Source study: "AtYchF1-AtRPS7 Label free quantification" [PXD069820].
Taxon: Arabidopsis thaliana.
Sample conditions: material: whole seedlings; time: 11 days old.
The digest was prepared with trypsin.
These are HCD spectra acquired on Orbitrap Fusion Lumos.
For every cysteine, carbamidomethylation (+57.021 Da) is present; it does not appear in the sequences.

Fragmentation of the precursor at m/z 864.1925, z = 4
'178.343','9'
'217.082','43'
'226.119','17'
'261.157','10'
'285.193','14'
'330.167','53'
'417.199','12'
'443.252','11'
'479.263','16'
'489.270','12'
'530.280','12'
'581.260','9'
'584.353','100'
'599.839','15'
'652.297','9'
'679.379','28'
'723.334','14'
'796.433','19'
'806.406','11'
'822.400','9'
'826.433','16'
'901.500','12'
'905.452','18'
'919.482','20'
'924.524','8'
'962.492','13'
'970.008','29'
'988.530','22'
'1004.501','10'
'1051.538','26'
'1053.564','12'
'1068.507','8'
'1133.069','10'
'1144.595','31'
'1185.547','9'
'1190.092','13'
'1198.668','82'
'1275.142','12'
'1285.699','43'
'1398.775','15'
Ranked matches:
#1 [+43.0058]-LKASTDFVGLNYYTSVFSNHLEKPDPSKPR	weak
#2 LK[+43.0058]ASTDFVGLNYYTSVFSNHLEKPDPSKPR	very weak
Precursor neutral mass: 3452.741 Da
Peaks accounted for (top candidate): 584.353 y5 | 796.433 y7 | 924.524 y8 | 1053.564 y9 | 826.433 y14^2 | 919.482 y16^2 | 970.008 y17^2 | 1051.538 y18^2 | 1133.069 y19^2 | 1190.092 y20^2 | 1275.142 y22^2 | 1004.501 y26^3 | 285.193 b2 | 806.406 b7 | 962.492 b9 | 1285.699 y11-H2O | 217.082 int(TD)